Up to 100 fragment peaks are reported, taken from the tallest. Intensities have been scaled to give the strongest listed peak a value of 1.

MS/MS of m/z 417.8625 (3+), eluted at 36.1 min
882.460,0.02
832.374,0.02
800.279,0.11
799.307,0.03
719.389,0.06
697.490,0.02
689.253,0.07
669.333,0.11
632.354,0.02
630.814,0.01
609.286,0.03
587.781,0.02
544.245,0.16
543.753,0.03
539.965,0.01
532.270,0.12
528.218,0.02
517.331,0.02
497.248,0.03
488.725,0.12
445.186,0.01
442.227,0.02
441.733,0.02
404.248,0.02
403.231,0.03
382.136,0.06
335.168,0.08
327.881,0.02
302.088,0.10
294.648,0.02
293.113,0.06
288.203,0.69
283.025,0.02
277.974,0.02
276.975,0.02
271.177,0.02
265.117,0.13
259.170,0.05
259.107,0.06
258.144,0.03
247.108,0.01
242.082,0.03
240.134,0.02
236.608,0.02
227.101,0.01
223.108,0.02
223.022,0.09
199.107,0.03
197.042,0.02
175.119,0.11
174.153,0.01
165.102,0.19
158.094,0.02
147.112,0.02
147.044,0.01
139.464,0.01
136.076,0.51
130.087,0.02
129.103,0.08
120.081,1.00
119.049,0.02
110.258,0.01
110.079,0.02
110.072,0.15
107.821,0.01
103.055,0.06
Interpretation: FQGSYHEDIR
Confidence in the match: very high
Monoisotopic mass: 1250.5680 Da | Residues whose order the peaks leave open: F1-Q2, G3-Y5
Annotated peaks:
110.072 → imm. H
120.081 → imm. F
136.076 → imm. Y
158.094 → y1-NH3
175.119 → y1
259.107 → b2-NH3
271.177 → y2-NH3
288.203 → y2
335.168 → y5 2+
382.136 → int. HED
403.231 → y3
445.186 → int. GSYH
488.725 → y8 2+
532.270 → y4
543.753 → y9-H2O 2+
544.245 → y9-NH3 2+
669.333 → y5

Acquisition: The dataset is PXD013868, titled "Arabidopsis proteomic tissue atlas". The sample was obtained from Arabidopsis thaliana. Experimental condition: strain: Columbia-0; genotype: wild type. Proteolytic enzyme: trypsin. How were the spectra acquired? On Q Exactive HF, using HCD.